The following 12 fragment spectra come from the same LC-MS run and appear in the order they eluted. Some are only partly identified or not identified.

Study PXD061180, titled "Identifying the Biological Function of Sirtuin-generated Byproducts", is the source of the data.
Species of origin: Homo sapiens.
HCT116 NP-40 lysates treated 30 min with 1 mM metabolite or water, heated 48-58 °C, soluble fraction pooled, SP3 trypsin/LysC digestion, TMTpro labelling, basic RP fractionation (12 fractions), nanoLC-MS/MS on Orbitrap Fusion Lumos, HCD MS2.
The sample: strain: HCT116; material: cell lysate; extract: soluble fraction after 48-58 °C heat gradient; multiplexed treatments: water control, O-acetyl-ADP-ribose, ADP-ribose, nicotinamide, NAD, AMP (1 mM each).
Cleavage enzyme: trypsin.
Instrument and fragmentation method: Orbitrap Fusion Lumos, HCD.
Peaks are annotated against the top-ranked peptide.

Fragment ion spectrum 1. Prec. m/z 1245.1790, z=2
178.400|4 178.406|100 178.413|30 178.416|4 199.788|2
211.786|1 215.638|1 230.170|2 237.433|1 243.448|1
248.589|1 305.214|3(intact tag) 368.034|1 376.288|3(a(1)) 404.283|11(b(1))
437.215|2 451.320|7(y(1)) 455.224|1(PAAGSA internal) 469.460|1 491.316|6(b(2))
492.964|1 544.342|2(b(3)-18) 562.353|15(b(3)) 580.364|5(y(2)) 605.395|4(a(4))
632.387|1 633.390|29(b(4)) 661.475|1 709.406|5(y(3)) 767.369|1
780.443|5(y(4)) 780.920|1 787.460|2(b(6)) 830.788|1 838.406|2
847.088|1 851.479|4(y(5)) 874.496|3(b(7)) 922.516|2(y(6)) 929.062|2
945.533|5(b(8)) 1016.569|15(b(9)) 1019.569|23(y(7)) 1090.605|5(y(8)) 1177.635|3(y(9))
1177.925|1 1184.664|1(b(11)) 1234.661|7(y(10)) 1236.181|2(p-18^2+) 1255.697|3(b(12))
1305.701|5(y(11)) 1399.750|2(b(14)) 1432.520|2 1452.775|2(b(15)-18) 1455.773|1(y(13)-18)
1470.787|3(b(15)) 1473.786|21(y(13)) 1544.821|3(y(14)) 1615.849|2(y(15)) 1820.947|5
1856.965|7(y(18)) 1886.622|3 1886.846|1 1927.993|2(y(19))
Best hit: [TMTpro]-VSAAPGSAAPAAGSAPAAAEEK[TMTpro]
Confidence: confident
Calculated monoisotopic mass: 2488.3419 Da; Precursor mass error: +0.6 ppm; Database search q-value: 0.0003; Protein's organism: Homo sapiens

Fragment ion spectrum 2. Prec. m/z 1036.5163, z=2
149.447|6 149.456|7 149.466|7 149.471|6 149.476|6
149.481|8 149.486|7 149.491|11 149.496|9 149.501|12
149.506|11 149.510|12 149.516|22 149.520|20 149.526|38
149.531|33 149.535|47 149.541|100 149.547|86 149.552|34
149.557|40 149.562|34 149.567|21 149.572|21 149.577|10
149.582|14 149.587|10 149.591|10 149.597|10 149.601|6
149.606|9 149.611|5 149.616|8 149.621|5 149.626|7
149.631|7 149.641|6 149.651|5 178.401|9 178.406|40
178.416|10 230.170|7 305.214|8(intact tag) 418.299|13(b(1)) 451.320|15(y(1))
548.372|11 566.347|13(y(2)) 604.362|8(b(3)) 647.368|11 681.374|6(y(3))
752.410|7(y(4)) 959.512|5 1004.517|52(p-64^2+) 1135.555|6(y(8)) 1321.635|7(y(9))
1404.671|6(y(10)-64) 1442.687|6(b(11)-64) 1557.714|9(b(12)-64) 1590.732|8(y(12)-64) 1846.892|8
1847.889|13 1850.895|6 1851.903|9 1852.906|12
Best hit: [TMTpro]-LGEM[Oxidation]WNN[Ammonia-loss]TAADDK[TMTpro]
Confidence: doubtful
Close rivals: [TMTpro]-LGEM[Oxidation]WN[Ammonia-loss]NTAADDK[TMTpro] [doubtful]
The doubt is over which residue is modified.

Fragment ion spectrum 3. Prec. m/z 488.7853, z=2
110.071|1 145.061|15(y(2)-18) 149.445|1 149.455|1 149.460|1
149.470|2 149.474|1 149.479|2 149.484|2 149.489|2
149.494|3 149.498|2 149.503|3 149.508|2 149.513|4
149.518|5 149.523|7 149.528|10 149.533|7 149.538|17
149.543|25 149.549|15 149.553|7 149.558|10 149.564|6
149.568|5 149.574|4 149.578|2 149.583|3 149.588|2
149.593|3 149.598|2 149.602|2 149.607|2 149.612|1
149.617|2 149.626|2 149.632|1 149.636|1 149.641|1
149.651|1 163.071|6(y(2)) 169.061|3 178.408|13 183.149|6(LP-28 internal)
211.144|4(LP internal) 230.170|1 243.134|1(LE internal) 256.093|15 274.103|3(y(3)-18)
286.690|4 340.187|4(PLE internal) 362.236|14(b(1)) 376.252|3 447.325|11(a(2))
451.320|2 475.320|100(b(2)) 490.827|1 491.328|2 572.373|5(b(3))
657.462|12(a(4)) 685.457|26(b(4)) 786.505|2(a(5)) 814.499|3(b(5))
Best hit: [TMTpro]-GLPLEGS
Confidence: fairly confident
Calculated monoisotopic mass: 975.5562 Da; Precursor mass error: -0.1 ppm; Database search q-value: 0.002; Protein's organism: Homo sapiens

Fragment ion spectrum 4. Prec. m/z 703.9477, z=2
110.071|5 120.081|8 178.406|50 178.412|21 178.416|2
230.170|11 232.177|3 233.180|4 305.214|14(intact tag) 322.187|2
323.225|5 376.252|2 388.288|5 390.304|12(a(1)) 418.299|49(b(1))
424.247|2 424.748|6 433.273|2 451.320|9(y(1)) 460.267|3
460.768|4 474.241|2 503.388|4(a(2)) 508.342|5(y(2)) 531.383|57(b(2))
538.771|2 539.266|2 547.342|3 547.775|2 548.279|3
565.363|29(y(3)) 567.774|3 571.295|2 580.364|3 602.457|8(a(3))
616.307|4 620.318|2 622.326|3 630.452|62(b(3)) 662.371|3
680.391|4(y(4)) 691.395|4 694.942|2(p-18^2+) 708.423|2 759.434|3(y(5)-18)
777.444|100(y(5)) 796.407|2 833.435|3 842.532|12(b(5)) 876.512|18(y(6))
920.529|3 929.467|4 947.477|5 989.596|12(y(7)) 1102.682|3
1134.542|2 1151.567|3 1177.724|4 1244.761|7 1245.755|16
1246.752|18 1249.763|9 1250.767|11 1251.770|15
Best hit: [TMTpro]-LLVPDGGK[TMTpro]
Confidence: confident
Calculated monoisotopic mass: 1405.8790 Da; Precursor mass error: +1.3 ppm; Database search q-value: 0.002; Protein's organism: Homo sapiens

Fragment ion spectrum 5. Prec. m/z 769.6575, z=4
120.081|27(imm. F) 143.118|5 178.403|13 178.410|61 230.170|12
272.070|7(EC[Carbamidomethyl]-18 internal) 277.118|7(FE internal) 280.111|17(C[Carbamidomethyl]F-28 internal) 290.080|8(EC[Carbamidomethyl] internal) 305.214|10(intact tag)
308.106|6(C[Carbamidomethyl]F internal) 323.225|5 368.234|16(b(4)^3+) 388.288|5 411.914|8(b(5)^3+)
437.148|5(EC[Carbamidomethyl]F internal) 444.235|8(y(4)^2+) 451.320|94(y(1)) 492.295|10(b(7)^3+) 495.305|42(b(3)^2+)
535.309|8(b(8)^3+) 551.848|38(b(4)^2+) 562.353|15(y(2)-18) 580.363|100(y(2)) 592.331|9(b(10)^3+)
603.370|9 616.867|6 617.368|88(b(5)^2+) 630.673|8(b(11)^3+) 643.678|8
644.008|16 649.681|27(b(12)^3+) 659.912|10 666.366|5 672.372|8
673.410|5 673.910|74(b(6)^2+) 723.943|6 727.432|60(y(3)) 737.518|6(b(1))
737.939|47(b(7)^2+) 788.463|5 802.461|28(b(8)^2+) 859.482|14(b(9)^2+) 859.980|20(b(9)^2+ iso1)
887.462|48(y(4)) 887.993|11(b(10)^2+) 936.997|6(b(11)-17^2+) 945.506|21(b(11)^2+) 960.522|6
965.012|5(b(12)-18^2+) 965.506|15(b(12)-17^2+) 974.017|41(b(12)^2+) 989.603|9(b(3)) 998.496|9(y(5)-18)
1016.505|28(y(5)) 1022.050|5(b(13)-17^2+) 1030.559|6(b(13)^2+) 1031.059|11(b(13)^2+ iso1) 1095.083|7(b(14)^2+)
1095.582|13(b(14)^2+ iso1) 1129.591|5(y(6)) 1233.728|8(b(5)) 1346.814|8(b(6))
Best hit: [TMTpro]-K[TMTpro]HDIMIQENGN[Deamidated]GLEC[Carbamidomethyl]FEK[TMTpro]
Confidence: fairly confident
Close rivals: [TMTpro]-K[TMTpro]HDIMIQEN[Deamidated]GNGLEC[Carbamidomethyl]FEK[TMTpro] [doubtful]
The doubt is over which residue is modified.
Calculated monoisotopic mass: 3074.5987 Da; Precursor mass error: +0.7 ppm; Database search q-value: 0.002; Protein's organism: Homo sapiens

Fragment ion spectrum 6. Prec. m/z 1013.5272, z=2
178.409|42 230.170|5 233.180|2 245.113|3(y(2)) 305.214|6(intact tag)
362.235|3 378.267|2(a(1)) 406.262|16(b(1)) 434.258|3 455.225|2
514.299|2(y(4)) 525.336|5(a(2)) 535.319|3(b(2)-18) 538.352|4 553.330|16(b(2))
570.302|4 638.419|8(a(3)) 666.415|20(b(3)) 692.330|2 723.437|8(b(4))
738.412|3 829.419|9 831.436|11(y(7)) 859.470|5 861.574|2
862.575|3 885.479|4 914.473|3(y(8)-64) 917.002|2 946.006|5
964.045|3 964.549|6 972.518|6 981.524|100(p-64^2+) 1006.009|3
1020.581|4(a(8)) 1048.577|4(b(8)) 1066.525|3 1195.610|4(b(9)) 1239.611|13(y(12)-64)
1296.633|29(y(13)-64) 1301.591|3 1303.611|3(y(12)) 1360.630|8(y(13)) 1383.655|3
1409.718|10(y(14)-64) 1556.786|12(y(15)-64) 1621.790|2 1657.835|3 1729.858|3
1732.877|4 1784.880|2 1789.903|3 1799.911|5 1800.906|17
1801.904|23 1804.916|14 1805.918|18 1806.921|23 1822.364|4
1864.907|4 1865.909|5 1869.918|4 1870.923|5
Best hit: [TMTpro]-TFIGPGGNM[Oxidation]PGYLRPE
Confidence: confident
Calculated monoisotopic mass: 2025.0314 Da; Precursor mass error: +4.1 ppm; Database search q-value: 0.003; Protein's organism: Homo sapiens

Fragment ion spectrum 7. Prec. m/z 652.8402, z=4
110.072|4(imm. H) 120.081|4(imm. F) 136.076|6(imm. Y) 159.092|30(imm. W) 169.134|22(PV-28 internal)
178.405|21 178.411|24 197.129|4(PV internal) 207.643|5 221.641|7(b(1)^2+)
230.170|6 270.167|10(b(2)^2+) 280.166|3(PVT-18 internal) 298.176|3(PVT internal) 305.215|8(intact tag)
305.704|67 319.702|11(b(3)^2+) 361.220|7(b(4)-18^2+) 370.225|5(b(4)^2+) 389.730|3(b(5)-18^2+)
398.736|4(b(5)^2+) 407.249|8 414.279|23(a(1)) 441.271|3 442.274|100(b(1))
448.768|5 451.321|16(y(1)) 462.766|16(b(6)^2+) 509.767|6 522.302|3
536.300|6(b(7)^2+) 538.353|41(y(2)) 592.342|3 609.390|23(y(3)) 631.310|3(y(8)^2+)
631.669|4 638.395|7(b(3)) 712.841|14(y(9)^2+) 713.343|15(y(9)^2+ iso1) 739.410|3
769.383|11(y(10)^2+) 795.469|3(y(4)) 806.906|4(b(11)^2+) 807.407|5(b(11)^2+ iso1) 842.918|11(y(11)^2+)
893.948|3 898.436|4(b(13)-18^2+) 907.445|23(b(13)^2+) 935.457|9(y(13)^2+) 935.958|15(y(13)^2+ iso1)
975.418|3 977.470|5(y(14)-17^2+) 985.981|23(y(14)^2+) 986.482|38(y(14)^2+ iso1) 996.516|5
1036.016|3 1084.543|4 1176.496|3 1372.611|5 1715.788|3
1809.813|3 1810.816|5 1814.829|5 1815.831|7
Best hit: [TMTpro]-HPVTGQFLYQDSNWASK[TMTpro] + a sodium ion in place of a proton (+21.982 Da) (site open)
Confidence: fairly confident
Protein's organism: Homo sapiens

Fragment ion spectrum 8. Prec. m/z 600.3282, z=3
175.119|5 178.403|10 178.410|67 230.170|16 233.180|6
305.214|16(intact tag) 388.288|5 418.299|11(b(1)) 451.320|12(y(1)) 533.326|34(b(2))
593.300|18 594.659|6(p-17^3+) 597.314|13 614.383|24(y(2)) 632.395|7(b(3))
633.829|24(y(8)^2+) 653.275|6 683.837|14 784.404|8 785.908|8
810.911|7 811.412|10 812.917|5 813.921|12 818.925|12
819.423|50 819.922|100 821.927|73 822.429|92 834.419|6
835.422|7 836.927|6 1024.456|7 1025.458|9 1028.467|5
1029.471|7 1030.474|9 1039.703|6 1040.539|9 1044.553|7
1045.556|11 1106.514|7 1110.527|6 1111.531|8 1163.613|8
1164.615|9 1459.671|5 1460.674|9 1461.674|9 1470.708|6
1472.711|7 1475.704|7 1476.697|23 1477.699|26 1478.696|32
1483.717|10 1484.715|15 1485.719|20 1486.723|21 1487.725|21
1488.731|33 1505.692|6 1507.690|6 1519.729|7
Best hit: [TMTpro]-LDVTSVEDYK[TMTpro] with a sodium ion in place of a proton (+21.982 Da) (unlocalised)
Confidence: tentative

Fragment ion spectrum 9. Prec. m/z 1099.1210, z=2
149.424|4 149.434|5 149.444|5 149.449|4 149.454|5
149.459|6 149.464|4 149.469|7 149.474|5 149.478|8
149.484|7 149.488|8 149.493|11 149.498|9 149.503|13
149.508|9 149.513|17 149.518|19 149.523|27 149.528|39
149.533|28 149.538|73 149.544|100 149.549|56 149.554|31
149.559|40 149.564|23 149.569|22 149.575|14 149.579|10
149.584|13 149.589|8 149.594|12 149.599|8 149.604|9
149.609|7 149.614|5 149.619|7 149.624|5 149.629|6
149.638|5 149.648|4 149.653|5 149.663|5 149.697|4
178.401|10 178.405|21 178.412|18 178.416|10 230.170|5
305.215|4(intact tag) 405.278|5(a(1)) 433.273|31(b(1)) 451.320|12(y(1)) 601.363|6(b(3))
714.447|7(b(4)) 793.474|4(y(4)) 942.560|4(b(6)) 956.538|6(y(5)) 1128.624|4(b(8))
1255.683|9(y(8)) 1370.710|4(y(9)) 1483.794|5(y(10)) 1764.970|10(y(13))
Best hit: [TMTpro]-QPAIIDGELYNEVK[TMTpro]
Confidence: fairly confident
Calculated monoisotopic mass: 2196.2287 Da; Precursor mass error: -0.6 ppm; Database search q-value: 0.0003; Protein's organism: Homo sapiens

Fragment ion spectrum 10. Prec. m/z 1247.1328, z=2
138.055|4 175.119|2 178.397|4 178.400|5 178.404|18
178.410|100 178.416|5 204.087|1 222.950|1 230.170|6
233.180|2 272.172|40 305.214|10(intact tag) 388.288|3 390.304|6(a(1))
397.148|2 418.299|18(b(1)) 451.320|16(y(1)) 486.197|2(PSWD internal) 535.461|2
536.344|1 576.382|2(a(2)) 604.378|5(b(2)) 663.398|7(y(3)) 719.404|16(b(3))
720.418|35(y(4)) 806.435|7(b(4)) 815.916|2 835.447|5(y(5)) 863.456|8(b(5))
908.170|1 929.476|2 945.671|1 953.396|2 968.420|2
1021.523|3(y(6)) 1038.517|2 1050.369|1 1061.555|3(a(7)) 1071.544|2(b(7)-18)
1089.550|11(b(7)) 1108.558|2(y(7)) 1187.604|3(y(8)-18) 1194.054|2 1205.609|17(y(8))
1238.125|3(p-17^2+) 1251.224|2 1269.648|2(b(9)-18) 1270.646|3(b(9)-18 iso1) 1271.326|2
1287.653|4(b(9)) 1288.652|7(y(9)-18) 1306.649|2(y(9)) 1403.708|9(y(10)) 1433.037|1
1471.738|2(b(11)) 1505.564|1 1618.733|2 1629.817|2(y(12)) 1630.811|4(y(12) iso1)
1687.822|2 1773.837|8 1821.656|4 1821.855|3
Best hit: [TMTpro]-LWDSGPEPTPSWDGPDK[TMTpro] with an M+1 precursor
Confidence: confident
Calculated monoisotopic mass: 2491.2516 Da; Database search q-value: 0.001; Protein's organism: Homo sapiens

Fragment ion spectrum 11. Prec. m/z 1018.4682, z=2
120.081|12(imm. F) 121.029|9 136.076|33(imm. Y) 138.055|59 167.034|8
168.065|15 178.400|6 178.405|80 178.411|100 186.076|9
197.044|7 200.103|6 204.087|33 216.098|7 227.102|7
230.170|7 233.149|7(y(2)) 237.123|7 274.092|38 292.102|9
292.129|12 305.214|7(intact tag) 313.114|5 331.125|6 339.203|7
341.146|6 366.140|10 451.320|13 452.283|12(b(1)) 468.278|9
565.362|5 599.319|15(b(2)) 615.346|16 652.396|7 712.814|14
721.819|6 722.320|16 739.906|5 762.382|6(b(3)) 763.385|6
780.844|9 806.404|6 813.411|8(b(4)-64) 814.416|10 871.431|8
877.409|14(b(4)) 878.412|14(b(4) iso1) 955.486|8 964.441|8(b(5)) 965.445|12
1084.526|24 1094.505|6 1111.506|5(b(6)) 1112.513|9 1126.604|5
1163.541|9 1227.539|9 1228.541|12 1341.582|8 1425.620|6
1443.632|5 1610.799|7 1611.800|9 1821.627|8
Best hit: [TMTpro]-FM[Oxidation]YDSFDNTYQATI
Confidence: fairly confident
Calculated monoisotopic mass: 2034.9205 Da; Precursor mass error: +0.6 ppm; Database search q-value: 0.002

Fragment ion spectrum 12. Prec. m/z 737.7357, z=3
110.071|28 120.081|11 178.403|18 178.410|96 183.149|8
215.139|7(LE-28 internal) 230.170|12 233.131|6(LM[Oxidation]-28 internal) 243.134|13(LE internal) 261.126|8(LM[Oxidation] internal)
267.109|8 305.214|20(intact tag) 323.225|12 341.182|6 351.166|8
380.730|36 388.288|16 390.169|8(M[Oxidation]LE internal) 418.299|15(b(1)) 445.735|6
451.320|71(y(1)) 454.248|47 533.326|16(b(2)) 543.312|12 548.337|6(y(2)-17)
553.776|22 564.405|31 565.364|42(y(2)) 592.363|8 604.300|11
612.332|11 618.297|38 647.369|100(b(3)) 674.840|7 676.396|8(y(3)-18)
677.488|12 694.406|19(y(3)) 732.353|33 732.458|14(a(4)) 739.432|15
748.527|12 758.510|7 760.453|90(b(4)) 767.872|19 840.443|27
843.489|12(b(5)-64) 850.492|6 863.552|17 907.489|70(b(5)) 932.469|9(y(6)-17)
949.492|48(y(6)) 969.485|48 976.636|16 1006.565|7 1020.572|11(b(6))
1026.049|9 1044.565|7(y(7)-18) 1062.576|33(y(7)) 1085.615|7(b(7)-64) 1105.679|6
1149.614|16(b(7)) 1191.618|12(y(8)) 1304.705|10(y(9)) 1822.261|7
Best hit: [TMTpro]-LDNLM[Oxidation]LELDGT[Dehydrated]ENK[TMTpro]
Confidence: tentative
Close rivals: [TMTpro]-LDNLM[Oxidation]LELD[Dehydrated]GTENK[TMTpro] [tentative]
The doubt is over which residue is modified.
Protein's organism: Homo sapiens